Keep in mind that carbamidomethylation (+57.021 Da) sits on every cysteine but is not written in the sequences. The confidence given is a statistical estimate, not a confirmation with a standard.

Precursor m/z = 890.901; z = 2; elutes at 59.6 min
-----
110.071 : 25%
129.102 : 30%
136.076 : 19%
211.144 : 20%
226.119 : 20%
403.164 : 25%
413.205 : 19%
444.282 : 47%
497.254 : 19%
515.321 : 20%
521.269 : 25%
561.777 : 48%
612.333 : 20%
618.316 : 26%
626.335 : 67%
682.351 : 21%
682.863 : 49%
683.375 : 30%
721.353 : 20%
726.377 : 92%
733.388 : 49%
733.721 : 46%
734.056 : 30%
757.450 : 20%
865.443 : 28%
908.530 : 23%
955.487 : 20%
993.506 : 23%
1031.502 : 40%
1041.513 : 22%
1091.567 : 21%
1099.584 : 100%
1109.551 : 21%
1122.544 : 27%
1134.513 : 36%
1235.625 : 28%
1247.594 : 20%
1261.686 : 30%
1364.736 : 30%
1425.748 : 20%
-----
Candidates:
  IECMLCDVQEEVAGK [low, 60%]
  other [low, 40%]
Fragment assignments: {"1134.513": "y10+", "129.102": "y1-H2O+", "403.164": "b3+", "1247.594": "y11+"}

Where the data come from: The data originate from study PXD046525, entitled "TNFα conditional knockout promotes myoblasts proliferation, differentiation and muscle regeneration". The biological source of the sample is Mus musculus. Experimental condition: material: primary myoblasts; genotype: floxed control (Tnf flox); time: 2 days differentiation; extract: nuclear protein fraction. enzyme=trypsin. Spectra were recorded on Orbitrap Exploris 480 using HCD fragmentation.